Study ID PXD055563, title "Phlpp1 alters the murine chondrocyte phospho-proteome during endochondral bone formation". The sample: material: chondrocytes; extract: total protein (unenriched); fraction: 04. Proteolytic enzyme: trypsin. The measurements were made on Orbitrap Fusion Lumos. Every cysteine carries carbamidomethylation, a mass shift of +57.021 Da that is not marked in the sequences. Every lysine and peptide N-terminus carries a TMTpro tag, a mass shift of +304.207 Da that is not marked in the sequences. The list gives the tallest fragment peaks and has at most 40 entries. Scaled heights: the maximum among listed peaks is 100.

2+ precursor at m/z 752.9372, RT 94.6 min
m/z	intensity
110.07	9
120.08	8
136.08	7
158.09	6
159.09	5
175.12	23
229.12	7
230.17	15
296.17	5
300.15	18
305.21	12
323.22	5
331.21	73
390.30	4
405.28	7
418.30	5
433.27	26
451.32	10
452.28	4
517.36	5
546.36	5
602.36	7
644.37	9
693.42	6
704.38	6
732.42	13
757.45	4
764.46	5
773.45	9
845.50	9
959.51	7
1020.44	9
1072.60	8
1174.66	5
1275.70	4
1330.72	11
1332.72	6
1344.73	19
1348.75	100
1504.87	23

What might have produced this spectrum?
QLGELLTDGVR (confidence 99%)

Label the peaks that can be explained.
175.12 [y1], 331.21 [y3], 773.45 [y7], 959.51 [y9], 1072.60 [y10], 433.27 [b1], 546.36 [b2], 732.42 [b4], 845.50 [b5], 1174.66 [b8], 158.09 [y1-NH3], 405.28 [a1], 1504.87 [prec], 300.15 [internal-LGE], 305.21 [intact tag]

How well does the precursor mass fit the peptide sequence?
Calculated m/z: 752.9364; error: +1.1 ppm.

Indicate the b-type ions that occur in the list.
b1, b2, b4, b5 and b8.

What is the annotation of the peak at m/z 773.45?
For m/z 773.45, the assignment is y7: the last 7 residues (LLTDGVR), charge 1+.

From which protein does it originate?
Interferon regulatory factor 2-binding protein 1 (Irf2bp1, Q8R3Y8), residues 329 to 339.